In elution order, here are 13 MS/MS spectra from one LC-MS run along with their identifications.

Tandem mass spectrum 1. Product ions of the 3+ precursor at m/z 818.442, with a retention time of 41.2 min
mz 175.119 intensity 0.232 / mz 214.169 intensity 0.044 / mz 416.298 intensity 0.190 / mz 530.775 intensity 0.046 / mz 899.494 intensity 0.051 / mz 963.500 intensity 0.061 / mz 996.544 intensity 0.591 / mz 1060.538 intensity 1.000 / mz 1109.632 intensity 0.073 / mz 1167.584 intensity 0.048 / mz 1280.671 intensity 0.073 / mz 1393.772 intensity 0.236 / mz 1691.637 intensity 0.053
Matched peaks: 175.119 = y1, 416.298 = y3, 530.775 = y9²⁺, 899.494 = y8-CH4SO, 963.500 = y8, 996.544 = y9-CH4SO, 1060.538 = y9, 1109.632 = y10-CH4SO, 1167.584 = b11, 1280.671 = b12, 1393.772 = b13
Candidates: {"KVTVVDHADTTLLPGEM(ox)VDLKR": "90%"}

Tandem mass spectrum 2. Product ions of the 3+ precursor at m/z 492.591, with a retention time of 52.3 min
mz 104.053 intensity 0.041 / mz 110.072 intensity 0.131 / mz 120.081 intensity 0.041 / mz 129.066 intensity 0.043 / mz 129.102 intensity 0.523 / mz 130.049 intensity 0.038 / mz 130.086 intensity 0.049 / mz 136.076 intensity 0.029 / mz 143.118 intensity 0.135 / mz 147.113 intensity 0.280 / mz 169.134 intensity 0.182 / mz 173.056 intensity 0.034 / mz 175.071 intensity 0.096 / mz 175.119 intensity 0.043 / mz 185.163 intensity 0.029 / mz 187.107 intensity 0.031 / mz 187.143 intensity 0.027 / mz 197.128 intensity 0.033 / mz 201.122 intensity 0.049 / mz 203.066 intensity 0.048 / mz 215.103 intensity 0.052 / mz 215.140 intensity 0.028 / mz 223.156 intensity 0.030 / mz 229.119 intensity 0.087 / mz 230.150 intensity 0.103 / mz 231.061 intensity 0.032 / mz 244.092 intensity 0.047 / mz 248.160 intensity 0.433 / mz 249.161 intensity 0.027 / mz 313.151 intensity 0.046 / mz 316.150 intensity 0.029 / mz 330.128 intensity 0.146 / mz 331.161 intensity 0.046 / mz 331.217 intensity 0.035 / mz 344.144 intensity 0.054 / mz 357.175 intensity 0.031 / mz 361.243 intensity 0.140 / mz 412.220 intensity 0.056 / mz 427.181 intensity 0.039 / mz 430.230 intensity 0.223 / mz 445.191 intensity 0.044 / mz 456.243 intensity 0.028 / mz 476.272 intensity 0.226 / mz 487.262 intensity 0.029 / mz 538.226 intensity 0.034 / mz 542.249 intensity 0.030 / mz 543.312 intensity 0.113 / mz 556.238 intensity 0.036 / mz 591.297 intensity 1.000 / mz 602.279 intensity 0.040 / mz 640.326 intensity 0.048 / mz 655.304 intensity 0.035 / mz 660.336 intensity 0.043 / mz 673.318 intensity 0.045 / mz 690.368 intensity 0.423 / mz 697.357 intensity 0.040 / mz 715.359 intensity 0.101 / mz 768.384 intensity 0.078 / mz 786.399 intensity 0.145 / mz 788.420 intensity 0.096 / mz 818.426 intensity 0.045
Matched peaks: 129.066 = GA internal, 129.102 = y1-H2O, 130.086 = y1-NH3, 147.113 = y1, 173.056 = DG internal, 175.071 = a2, 187.107 = VD-CO internal, 187.143 = LT-CO internal, 197.128 = LT-H2O internal, 201.122 = ID-CO internal, 203.066 = b2, 215.103 = VD internal, 215.140 = LT internal, 229.119 = ID internal, 230.150 = y2-H2O, 231.061 = DD internal, 244.092 = DGA internal, 248.160 = y2, 313.151 = b3-H2O, 330.128 = VDD internal, 331.161 = b3, 344.144 = DDL internal, 357.175 = IDGA internal, 361.243 = y3, 412.220 = b4-H2O, 430.230 = b4, 445.191 = DDLT internal, 476.272 = y4, 543.312 = b5, 591.297 = y5, 640.326 = b6-H2O, 690.368 = y6, 697.357 = b7-H2O, 715.359 = b7, 768.384 = b8-H2O, 786.399 = b8, 818.426 = y8
Candidates: {"DSKVIDGAVDDLTK": "99%"}

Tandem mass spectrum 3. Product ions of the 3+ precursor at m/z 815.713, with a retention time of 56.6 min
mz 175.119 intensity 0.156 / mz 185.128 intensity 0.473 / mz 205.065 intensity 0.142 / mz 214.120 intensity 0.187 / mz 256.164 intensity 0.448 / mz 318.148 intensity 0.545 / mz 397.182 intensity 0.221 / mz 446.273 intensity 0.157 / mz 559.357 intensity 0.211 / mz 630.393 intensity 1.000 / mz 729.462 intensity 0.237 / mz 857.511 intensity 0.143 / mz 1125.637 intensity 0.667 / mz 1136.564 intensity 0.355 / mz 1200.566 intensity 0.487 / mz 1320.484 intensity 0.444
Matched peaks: 175.119 = y1, 185.128 = AL internal, 397.182 = QPGN internal, 446.273 = y4, 559.357 = y5, 630.393 = y6, 729.462 = y7, 1125.637 = y11, 1320.484 = b11
Candidates: {"SGMC(cam)NIC(cam)HTMQPGNQVALLSAR": "90%"}

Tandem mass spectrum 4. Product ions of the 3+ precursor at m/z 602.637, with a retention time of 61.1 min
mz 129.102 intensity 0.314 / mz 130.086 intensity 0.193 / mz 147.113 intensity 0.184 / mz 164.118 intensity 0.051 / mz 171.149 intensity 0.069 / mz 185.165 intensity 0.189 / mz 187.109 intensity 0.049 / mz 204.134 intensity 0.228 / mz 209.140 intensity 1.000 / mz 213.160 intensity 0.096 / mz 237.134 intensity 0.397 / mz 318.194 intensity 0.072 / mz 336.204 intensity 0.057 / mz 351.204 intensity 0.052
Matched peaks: 129.102 = y1-H2O, 130.086 = y1-NH3, 147.113 = y1, 185.165 = VL-CO internal, 187.109 = y2-NH3, 204.134 = y2, 209.140 = a2, 213.160 = VL internal, 237.134 = b2, 318.194 = b3-H2O, 336.204 = b3, 351.204 = y3
Candidates: {"HVVLEADDRLFC(cam)FGK": "90%"}

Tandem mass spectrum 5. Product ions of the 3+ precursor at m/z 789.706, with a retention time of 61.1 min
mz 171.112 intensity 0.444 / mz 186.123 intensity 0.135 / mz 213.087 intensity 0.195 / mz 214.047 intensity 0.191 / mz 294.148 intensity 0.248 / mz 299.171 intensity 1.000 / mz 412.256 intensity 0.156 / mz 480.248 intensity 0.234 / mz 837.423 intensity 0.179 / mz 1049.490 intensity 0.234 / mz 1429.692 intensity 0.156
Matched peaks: 171.112 = b2, 213.087 = PD internal, 294.148 = y2, 299.171 = b3, 412.256 = b4, 480.248 = y4, 837.423 = y9, 1049.490 = y11
Candidates: {"VAQLPDFGAGAM(ox)SGPDGGSGVSVM(ox)K": "90%"}

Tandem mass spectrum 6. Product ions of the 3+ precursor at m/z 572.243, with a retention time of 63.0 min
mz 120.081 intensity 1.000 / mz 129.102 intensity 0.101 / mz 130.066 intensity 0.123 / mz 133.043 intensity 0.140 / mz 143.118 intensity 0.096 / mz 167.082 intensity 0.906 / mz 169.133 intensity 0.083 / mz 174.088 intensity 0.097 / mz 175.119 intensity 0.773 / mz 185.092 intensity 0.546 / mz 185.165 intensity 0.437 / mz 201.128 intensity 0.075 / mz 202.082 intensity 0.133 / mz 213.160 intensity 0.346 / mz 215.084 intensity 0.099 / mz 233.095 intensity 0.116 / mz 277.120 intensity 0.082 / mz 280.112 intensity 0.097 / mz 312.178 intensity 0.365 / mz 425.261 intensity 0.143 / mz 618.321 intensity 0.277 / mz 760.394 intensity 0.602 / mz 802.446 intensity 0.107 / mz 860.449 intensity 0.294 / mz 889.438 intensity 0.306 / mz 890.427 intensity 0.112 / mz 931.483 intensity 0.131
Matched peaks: 120.081 = imm F, 133.043 = imm C(cam), 174.088 = NS-CO internal, 175.119 = y1, 202.082 = NS internal, 233.095 = a2, 277.120 = FE internal, 312.178 = y2, 425.261 = y3, 760.394 = y6, 889.438 = y7
Candidates: {"EMNSGC(cam)FEGMFIHR": "90%"}

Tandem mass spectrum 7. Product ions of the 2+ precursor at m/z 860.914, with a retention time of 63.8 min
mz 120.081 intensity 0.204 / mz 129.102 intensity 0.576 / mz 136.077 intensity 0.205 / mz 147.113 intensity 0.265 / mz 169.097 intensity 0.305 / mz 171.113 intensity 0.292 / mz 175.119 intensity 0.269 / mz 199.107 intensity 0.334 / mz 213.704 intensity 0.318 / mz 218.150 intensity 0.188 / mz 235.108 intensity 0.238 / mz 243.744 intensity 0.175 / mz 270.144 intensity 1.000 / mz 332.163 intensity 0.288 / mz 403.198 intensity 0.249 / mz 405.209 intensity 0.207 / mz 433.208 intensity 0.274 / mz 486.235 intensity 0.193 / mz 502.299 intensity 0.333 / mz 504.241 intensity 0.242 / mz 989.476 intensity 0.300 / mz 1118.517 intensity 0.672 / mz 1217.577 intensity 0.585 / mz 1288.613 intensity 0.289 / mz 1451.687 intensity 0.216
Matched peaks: 129.102 = y1-H2O, 136.077 = imm Y, 147.113 = y1, 169.097 = PA internal, 171.113 = a2, 199.107 = b2, 218.150 = y2, 235.108 = AY internal, 270.144 = b3, 332.163 = PAY internal, 403.198 = PAYA internal, 433.208 = b4, 486.235 = b5-H2O, 502.299 = y5, 504.241 = b5, 989.476 = y9, 1118.517 = y10, 1217.577 = y11, 1288.613 = y12, 1451.687 = y13
Candidates: {"TPAYAVEWDADGNIAK": "99%"}

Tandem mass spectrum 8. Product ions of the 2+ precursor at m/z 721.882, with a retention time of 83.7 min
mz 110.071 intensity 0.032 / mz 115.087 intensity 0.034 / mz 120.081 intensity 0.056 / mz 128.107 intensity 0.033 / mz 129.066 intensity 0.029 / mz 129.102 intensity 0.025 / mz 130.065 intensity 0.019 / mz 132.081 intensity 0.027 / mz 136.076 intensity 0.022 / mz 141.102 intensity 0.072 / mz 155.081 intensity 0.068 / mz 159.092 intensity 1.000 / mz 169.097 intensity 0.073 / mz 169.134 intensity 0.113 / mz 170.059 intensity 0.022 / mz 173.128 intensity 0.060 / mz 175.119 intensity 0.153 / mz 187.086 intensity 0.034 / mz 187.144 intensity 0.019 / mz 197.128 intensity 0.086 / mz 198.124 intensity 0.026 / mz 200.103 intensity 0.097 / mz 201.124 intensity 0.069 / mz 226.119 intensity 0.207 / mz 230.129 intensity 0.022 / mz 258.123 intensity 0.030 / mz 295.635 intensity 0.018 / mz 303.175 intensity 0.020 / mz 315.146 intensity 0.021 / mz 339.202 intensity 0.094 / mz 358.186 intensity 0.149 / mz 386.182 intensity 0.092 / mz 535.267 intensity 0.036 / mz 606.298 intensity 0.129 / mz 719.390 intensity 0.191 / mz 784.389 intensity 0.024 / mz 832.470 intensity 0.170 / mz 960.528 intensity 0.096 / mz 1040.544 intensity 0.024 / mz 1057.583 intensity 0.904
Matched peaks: 129.066 = b2, 159.092 = imm W, 175.119 = y1, 198.124 = PQ-CO internal, 200.103 = b3, 226.119 = PQ internal, 230.129 = AW-CO internal, 258.123 = AW internal, 303.175 = y2, 315.146 = GAW internal, 339.202 = PQL internal, 358.186 = a4, 386.182 = b4, 535.267 = y4, 606.298 = y5, 719.390 = y6, 832.470 = y7, 960.528 = y8, 1057.583 = y9
Candidates: {"AGAWPQLLATMQR": "99%"}

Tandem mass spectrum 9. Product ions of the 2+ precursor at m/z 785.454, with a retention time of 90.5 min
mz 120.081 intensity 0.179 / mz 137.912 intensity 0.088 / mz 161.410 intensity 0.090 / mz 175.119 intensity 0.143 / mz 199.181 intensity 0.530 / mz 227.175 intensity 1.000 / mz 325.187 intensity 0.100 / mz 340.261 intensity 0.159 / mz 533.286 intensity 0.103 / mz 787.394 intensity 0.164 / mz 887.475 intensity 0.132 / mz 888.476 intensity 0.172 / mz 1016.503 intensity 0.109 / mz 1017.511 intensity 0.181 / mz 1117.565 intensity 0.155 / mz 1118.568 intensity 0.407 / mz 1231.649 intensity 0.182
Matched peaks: 175.119 = y1, 199.181 = a2, 227.175 = b2, 340.261 = b3, 533.286 = y4, 887.475 = y8, 1016.503 = y9, 1117.565 = y10
Candidates: {"LLILTEGPTVWTAR": "99%"}

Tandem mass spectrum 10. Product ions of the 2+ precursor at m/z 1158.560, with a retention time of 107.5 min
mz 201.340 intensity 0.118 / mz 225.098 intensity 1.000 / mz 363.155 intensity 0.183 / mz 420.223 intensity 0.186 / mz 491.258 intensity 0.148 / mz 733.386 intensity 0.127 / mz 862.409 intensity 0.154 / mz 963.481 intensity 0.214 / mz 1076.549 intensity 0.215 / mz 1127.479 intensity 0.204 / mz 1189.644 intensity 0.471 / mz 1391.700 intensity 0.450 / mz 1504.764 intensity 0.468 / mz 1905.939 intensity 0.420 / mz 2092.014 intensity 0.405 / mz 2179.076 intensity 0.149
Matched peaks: 225.098 = b2, 420.223 = y4, 491.258 = y5, 733.386 = y7, 963.481 = y9, 1076.549 = y10, 1127.479 = b10, 1189.644 = y11, 1391.700 = y13, 1905.939 = y18, 2092.014 = y19, 2179.076 = y20
Candidates: {"HSWGNTELSDLLTELEATSGR": "99%"}

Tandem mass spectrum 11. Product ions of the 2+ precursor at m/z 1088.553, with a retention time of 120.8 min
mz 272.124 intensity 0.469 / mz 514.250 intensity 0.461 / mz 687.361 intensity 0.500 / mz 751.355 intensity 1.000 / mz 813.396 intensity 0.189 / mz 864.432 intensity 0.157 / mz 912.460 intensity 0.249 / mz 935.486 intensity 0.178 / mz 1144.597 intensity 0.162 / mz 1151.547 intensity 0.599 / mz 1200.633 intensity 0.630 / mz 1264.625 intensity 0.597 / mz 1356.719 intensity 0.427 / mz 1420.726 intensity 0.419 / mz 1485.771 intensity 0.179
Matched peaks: 272.124 = b3, 514.250 = b5, 751.355 = y6, 813.396 = b8, 864.432 = y7, 912.460 = b9, 935.486 = y8, 1151.547 = y10, 1200.633 = y11-CH4SO, 1264.625 = y11, 1356.719 = y13-CH4SO, 1420.726 = y13, 1485.771 = y14-CH4SO
Candidates: {"DGVIEIEGVISEALPNAM(ox)FR": "90%"}

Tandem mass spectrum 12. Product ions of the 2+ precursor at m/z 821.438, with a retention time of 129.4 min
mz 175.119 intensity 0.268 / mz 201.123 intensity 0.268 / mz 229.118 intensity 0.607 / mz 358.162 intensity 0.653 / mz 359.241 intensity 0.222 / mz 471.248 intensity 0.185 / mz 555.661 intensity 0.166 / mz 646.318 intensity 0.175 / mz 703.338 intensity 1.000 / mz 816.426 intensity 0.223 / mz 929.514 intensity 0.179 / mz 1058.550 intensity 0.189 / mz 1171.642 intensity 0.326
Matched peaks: 175.119 = y1, 201.123 = a2, 229.118 = b2, 358.162 = b3, 359.241 = y3, 471.248 = b4, 646.318 = y6, 703.338 = y7, 816.426 = y8, 929.514 = y9, 1058.550 = y10, 1171.642 = y11
Candidates: {"DIEILELLGGDDALR": "99%"}

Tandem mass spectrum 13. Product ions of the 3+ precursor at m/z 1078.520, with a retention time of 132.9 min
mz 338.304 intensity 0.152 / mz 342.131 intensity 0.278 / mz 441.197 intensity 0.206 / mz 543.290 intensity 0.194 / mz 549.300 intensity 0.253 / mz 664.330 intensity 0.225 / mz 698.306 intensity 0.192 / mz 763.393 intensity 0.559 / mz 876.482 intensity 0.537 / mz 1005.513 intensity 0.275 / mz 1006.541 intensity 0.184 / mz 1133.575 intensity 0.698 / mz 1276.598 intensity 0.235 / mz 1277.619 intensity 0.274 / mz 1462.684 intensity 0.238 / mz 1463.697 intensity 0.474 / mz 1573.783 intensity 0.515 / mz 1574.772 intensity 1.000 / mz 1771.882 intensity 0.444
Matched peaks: 342.131 = PDE internal, 441.197 = PDEV internal, 543.290 = KDIW internal, 549.300 = y5, 664.330 = y6, 763.393 = y7, 876.482 = y8, 1005.513 = y9, 1133.575 = y10, 1276.598 = b12, 1462.684 = b13, 1573.783 = y14, 1771.882 = y16
Candidates: {"GSDGEDVFLKDIWPTPDEVQEIVDSSISR": "90%"}

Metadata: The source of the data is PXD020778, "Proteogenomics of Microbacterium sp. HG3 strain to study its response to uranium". The sample derives from Microbacterium sp. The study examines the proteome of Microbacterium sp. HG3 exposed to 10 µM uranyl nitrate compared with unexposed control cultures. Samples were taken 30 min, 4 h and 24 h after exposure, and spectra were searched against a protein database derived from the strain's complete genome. Recorded for this sample: strain: HG3. Protein cleavage by trypsin. Tandem mass spectra were obtained on Q Exactive HF.